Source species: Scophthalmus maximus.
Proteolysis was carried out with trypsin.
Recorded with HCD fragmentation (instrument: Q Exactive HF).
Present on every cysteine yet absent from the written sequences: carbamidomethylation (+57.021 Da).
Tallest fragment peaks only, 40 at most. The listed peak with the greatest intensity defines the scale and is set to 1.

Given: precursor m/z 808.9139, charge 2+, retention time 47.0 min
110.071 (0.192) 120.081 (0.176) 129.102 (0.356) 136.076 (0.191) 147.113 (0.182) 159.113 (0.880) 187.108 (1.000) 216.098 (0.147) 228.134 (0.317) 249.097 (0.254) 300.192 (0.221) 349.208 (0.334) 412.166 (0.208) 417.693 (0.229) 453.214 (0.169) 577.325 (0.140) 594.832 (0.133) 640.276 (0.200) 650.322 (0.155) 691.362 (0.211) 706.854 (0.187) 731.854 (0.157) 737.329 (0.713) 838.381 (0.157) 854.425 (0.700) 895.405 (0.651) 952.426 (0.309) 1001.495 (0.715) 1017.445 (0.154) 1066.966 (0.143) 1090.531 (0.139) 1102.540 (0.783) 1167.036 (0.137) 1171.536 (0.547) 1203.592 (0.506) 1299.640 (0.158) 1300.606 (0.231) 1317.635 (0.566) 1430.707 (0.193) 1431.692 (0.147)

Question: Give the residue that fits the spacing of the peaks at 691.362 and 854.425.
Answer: Observed 163.063, residue mass 163.063, matched to tyrosine (Y).

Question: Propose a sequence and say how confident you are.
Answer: SVLNTTFYNDITTK, probability 99%

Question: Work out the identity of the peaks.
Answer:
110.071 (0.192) [?] 120.081 (0.176) [imm. F] 129.102 (0.356) [y1-18] 136.076 (0.191) [imm. Y] 147.113 (0.182) [y1] 159.113 (0.880) [a2] 187.108 (1.000) [b2] 216.098 (0.147) [internal NT] 228.134 (0.317) [internal LN] 249.097 (0.254) [?] 300.192 (0.221) [b3] 349.208 (0.334) [y3] 412.166 (0.208) [?] 417.693 (0.229) [?] 453.214 (0.169) [?] 577.325 (0.140) [y5] 594.832 (0.133) [?] 640.276 (0.200) [?] 650.322 (0.155) [?] 691.362 (0.211) [y6] 706.854 (0.187) [y12-18(2+)] 731.854 (0.157) [?] 737.329 (0.713) [?] 838.381 (0.157) [?] 854.425 (0.700) [y7] 895.405 (0.651) [?] 952.426 (0.309) [?] 1001.495 (0.715) [y8] 1017.445 (0.154) [?] 1066.966 (0.143) [?] 1090.531 (0.139) [?] 1102.540 (0.783) [y9] 1167.036 (0.137) [?] 1171.536 (0.547) [?] 1203.592 (0.506) [y10] 1299.640 (0.158) [?] 1300.606 (0.231) [y11-17] 1317.635 (0.566) [y11] 1430.707 (0.193) [y12] 1431.692 (0.147) [?]

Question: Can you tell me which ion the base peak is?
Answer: The identity of the m/z 187.108 peak is b2: the first 2 residues (SV), charge 1+.

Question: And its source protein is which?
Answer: Vitellogenin domain-containing protein (apoba, A0A8D3CAT6), residues 2441 to 2454 (other genes whose proteins hold it: 2).

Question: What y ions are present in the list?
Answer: y1, y3, y5, y6, y7, y8, y9, y10, y11 and y12.

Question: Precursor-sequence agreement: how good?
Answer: Calculation gives m/z 808.9120, hence an error of +2.4 ppm.